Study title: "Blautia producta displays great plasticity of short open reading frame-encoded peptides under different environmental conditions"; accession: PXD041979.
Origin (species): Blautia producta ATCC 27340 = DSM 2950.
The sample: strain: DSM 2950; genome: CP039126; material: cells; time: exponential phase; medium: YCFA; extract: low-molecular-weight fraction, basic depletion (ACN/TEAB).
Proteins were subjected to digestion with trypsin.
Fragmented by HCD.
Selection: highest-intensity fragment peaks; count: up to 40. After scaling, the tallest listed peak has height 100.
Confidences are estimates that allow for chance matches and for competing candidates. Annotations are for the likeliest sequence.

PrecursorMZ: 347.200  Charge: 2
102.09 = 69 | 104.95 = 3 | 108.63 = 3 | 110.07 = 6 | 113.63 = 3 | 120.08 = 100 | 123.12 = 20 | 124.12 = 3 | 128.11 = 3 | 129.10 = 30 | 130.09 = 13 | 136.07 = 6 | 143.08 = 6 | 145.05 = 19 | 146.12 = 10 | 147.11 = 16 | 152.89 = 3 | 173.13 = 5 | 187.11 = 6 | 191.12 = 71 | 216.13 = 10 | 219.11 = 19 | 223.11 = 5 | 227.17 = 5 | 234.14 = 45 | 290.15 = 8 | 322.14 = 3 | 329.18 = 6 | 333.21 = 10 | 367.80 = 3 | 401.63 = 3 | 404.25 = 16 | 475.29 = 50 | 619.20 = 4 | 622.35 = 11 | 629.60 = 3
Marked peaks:
147.11 → y1
234.14 → y2
333.21 → y3
404.25 → y4
475.29 → y5
622.35 → y6
219.11 → b2
290.15 → b3
129.10 → y1-18
130.09 → y1-17
216.13 → y2-18
191.12 → a2
143.08 → AA internal
187.11 → VS internal
329.18 → AAVS internal
120.08 → imm(F)
Assignment: AFAAVSK
Assignment confidence: secure
Elemental formula: C32H52N8O9
Monoisotopic mass: 692.3857 Da
Explained intensity: 70%
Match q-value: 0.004
Species: Blautia producta
Order not shown by the fragments: none